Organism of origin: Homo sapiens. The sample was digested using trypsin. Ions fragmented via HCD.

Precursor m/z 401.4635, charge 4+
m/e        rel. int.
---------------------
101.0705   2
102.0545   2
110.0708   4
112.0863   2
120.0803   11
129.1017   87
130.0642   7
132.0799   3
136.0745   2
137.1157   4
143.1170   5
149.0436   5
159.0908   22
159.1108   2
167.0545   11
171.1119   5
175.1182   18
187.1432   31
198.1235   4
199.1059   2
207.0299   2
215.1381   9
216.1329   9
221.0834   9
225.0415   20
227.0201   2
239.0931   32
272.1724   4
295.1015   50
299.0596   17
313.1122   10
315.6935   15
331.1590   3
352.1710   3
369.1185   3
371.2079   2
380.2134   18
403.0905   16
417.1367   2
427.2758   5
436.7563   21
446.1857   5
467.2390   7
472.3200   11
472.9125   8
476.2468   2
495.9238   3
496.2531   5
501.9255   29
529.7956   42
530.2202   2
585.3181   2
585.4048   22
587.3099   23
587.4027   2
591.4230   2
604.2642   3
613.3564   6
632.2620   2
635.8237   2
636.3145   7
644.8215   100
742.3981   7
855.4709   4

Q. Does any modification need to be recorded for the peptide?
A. Negative.

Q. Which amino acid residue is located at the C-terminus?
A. Arginine [R].

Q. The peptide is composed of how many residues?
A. Peptide length = 12 residues.

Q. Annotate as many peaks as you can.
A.
y1: 175.1182
y4++: 315.6935
y5++: 380.2134
y6++: 436.7563
y7++: 529.7956
y8++: 587.3099
y9++: 644.8215
y10+++: 472.9125
y11+++: 501.9255
y3-NH3: 427.2758
y4-NH3: 613.3564
y5-NH3: 742.3981
y5-H2O++: 371.2079
y6-NH3: 855.4709
y9-NH3++: 636.3145
a2: 159.1108
SK-H2O internal: 198.1235
SK internal: 216.1329
SKD internal: 331.1590
DDW internal: 417.1367
SKDD internal: 446.1857
DDWL internal: 530.2202
imm(E): 102.0545
imm(R-NH3): 112.0863
imm(W): 159.0908

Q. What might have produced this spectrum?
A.
* VSKDDWLEWLRR	0.99

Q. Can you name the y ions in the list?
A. y1, y4, y5, y6, y7, y8, y9, y10 and y11.

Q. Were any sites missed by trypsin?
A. 2 missed, following K3 and R11.

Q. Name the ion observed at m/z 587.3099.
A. m/z 587.3099 is y8++: the last 8 residues (DWLEWLRR), charge 2+.

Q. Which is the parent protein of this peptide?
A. Serine/threonine-protein kinase mTOR (MTOR, P42345), residues 1275 to 1286.